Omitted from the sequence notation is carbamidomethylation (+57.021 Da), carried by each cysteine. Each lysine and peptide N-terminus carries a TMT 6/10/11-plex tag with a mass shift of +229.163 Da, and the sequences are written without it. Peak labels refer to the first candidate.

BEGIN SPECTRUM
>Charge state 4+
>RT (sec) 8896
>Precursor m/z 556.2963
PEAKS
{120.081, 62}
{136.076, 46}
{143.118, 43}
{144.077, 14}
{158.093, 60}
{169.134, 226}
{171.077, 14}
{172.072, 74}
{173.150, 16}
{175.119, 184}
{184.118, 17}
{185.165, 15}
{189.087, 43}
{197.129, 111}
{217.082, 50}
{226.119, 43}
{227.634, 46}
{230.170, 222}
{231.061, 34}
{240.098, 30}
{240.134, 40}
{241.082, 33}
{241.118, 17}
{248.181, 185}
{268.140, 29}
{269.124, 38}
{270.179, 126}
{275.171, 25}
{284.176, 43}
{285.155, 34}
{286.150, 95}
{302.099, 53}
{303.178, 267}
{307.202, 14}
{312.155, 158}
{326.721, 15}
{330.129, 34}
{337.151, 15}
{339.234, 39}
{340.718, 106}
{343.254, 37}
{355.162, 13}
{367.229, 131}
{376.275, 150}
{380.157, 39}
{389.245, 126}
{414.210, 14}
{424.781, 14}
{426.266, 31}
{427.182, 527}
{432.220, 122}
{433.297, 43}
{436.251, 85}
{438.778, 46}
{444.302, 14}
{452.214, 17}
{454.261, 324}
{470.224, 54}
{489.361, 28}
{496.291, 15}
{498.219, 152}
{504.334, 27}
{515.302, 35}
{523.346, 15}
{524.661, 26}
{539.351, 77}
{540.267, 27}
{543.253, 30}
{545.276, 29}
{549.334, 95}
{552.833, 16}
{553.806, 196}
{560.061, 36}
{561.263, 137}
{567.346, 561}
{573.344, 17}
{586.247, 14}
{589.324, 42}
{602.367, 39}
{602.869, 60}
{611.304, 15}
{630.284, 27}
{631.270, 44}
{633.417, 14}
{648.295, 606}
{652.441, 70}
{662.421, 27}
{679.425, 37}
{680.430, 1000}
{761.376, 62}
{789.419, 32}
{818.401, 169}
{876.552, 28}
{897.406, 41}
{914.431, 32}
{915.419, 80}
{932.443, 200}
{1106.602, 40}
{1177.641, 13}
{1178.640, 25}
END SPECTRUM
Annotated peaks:
y1	175.119
y2	303.178
y3	432.220
y4	561.263
y5	648.295
y6	761.376
y7	818.401
y8	932.443
b1	367.229
b1++	184.118
b2	454.261
b2++	227.634
b3	567.346
b3++	284.176
b4	680.430
b4++	340.718
b5++	389.245
b6	876.552
b6++	438.778
b7++	496.291
b8	1106.602
b8++	553.806
b9	1177.641
b9++	589.324
y1-NH3	158.093
y2-NH3	286.150
y3-H2O	414.210
y4-H2O	543.253
y5-H2O	630.284
y5-NH3	631.270
y8-H2O	914.431
y8-NH3	915.419
b2-H2O	436.251
b3-H2O	549.334
b3-H2O++	275.171
b4-H2O	662.421
a1	339.234
a2	426.266
a3	539.351
int NG-CO	144.077
int PV-CO	169.134
int NG	172.072
int SE-CO	189.087
int PV	197.129
int SE	217.082
int DD	231.061
int ING	285.155
int DDA	302.099
int PVD	312.155
int VDD	330.129
int PVDD	427.182
int PVDDA	498.219
int PVDDAI	611.304
intact tag	230.170
Suggested sequence: HSLLPVDDAINGLSEEQR (confidence 99%)
Chemical formula: C92[13C]4H157N26[15N]O33 | Calculated mass: 2221.1542 Da | Matched intensity: 80% | Bonds covered: 17 of 17 | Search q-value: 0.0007 | Neutral mass: 2221.156 Da | Termini: one end was not made by the enzyme | Stretches of unproven order: none

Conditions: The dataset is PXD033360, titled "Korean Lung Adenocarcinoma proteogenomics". Sample organism: Homo sapiens. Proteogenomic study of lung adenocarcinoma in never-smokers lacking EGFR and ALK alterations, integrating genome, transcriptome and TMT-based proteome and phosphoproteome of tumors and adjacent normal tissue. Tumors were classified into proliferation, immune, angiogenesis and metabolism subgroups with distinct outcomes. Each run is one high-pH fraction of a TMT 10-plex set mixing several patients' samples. Conditions of this sample: material: lung tissue; clinical group: never-smoker lung adenocarcinoma without EGFR or ALK alteration; extract: tryptic peptides, high-pH reversed-phase fraction, global proteome; fraction: 7. Peptides were generated by digestion with trypsin. Fragmentation was carried out by HCD, with Q Exactive as the instrument.